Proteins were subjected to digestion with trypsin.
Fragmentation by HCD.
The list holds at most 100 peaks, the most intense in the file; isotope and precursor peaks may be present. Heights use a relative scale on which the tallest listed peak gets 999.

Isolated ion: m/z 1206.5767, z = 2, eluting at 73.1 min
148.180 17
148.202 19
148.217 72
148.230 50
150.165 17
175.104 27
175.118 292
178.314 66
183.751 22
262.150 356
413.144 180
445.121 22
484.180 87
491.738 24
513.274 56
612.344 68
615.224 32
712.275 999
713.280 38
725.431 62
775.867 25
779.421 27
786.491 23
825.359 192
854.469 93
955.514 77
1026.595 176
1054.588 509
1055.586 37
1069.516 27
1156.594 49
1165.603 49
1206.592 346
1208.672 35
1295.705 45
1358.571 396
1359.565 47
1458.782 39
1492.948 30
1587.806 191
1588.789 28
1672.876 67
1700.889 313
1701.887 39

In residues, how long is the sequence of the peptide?
21 residues in total.

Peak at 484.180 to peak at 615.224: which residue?
Difference 131.044, in line with methionine (M) (residue mass 131.040).

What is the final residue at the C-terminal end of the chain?
R, that is, arginine.

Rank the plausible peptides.
RENIVIETVPGSYELPMAC(triox)SR, fairly confident

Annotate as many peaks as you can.
175.118 -> y1, 262.150 -> y2, 413.144 -> y3, 484.180 -> y4, 513.274 -> b4, 612.344 -> b5, 615.224 -> y5, 712.275 -> y6, 713.280 -> y6 isotope, 725.431 -> b6, 825.359 -> y7, 854.469 -> b7, 955.514 -> b8, 1026.595 -> a9, 1054.588 -> b9, 1055.586 -> b9 isotope, 1208.672 -> b11, 1295.705 -> b12, 1358.571 -> y12, 1359.565 -> y12 isotope, 1458.782 -> b13, 1587.806 -> b14, 1700.889 -> b15, 1701.887 -> b15 isotope

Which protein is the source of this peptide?
6,7-dimethyl-8-ribityllumazine synthase (RHTO0S_01e17986g, A0A061AFA4, Rhodotorula toruloides), residues 57 to 77; the same sequence is also encoded elsewhere (other genes: 2).